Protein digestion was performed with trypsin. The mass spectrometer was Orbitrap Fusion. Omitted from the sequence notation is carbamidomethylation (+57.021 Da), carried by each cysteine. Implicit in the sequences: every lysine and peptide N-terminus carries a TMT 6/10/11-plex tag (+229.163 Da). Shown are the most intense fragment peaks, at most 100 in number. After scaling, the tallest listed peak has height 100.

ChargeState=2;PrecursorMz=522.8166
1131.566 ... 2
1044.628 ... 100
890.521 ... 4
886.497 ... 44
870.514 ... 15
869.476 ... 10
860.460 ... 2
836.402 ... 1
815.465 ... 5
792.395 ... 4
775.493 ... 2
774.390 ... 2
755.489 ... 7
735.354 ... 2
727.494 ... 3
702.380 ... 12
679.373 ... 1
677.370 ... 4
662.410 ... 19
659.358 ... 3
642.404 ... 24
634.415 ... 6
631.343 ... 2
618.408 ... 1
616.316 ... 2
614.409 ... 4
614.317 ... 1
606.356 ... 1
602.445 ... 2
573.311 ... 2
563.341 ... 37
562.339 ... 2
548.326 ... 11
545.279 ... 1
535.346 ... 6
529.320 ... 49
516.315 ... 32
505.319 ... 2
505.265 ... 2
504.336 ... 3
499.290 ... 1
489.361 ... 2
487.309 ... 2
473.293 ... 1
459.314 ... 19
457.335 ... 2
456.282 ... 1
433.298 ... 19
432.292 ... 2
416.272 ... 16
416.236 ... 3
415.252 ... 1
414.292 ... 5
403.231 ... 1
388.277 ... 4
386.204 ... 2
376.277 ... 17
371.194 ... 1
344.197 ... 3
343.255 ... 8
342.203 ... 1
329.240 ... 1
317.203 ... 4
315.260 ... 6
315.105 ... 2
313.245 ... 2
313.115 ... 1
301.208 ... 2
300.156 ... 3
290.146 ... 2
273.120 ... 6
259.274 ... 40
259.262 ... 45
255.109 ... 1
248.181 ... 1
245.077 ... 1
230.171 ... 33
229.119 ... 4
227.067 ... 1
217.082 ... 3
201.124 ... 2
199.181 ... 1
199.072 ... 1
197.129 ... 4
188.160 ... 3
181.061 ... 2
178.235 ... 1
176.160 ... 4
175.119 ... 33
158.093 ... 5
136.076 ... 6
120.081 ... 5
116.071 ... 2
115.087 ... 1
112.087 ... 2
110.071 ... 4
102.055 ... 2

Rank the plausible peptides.
IADLLDR [highly likely, 95%]

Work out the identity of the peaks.
112.09 [imm(R-NH3)] | 158.09 [y1-NH3] | 175.12 [y1] | 230.17 [tag ion] | 273.12 [y2-NH3] | 290.15 [y2] | 300.16 [int ADL] | 315.26 [a1] | 342.20 [int DLL] | 343.26 [b1] | 386.20 [y3-NH3] | 403.23 [y3] | 414.29 [b2] | 499.29 [y4-NH3] | 516.32 [y4] | 529.32 [b3] | 614.32 [y5-NH3] | 614.41 [a4] | 631.34 [y5] | 642.40 [b4] | 702.38 [y6] | 727.49 [a5] | 755.49 [b5] | 870.51 [b6] | 1044.63 [p]

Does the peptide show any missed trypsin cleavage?
None.